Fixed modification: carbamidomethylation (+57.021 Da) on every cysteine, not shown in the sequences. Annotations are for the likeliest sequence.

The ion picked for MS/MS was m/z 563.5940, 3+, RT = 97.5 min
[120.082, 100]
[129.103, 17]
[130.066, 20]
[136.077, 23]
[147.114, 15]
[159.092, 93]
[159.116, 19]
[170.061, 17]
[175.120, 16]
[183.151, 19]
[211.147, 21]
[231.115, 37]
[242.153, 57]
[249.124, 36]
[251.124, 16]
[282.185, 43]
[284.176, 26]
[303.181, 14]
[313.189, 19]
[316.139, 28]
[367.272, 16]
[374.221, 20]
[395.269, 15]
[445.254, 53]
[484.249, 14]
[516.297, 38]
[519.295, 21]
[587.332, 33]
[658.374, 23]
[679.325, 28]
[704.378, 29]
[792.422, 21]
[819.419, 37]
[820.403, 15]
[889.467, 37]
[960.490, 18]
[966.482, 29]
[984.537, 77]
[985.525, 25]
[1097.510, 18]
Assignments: 147.11: y1 +K, 284.18: y2 +H, 704.38: y6, 819.42: y7 +D, 966.48: y8 +F, 1097.51: y9 +M, 129.10: y1-18, 249.12: a2, 120.08: Imm-F, 136.08: Imm-Y, 159.09: Imm-W
Potential peptides:
1. EFWEMFDGSLYHK [0.85]
Calculated monoisotopic mass: 1687.7341 Da; Error: +15.4 ppm; Backbone bonds with an ion: 6 of 12; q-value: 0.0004; Species: Homo sapiens; Precursor neutral mass: 1687.760 Da; Peptide ends: one end was not made by the enzyme

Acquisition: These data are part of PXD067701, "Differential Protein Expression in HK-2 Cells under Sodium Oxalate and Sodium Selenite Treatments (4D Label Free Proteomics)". The sample was obtained from Homo sapiens. Conditions of this sample: strain: HK-2; material: cells. Protease used: trypsin. Mass spectrometer Q Exactive, fragmentation HCD.